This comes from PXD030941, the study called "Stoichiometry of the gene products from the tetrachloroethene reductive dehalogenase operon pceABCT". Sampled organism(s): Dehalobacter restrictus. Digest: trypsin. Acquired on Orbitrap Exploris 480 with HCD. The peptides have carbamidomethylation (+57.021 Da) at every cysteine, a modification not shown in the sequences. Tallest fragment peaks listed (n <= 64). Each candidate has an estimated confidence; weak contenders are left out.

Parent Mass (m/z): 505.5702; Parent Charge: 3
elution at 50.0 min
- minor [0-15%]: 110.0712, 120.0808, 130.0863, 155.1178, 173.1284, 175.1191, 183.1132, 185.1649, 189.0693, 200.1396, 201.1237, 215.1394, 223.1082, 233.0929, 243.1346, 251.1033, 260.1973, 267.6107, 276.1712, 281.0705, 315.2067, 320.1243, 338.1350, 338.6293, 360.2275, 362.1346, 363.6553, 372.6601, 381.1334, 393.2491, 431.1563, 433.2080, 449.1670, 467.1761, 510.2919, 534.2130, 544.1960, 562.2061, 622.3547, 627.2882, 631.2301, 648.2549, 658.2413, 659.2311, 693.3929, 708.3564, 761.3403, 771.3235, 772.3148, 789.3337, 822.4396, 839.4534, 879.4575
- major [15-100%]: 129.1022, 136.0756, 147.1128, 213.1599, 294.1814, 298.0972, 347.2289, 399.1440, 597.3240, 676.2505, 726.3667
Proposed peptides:
- CHTYNIESYSIK (confidence 0.99)
Monoisotopic mass: 1513.6871 Da | Precursor mass error: +1.1 ppm | Share of listed intensity explained: 59% | Backbone bonds with an ion: 10 of 11 | Protein match: 2-hydroxyacyl-CoA dehydratase (GQ588_12615, A0A857DJ96) | Protein positions: 332-343 | Neutral mass: 1513.689 Da
Fragment annotation: [(110.0712, "Imm-H"), (129.1022, "y1-H2O"), (130.0863, "y1-NH3"), (136.0756, "Imm-Y"), (147.1128, "y1"), (173.1284, "int. SI-CO"), (183.1132, "int. SI-H2O"), (201.1237, "int. SI"), (215.1394, "int. IE-CO"), (223.1082, "int. SY-CO"), (233.0929, "int. SY-H2O"), (243.1346, "int. IE"), (251.1033, "int. SY"), (260.1973, "y2"), (298.0972, "b2"), (320.1243, "int. SYS-H2O"), (338.1350, "int. SYS"), (338.6293, "b5 2+"), (347.2289, "y3"), (381.1334, "b3-H2O"), (399.1440, "b3"), (467.1761, "int. ESYS"), (510.2919, "y4"), (534.2130, "a4"), (544.1960, "b4-H2O"), (562.2061, "b4"), (597.3240, "y5"), (648.2549, "a5"), (658.2413, "b5-H2O"), (676.2505, "b5"), (708.3564, "y6-H2O"), (726.3667, "y6"), (761.3403, "a6"), (771.3235, "b6-H2O"), (772.3148, "b6-NH3"), (789.3337, "b6"), (839.4534, "y7")]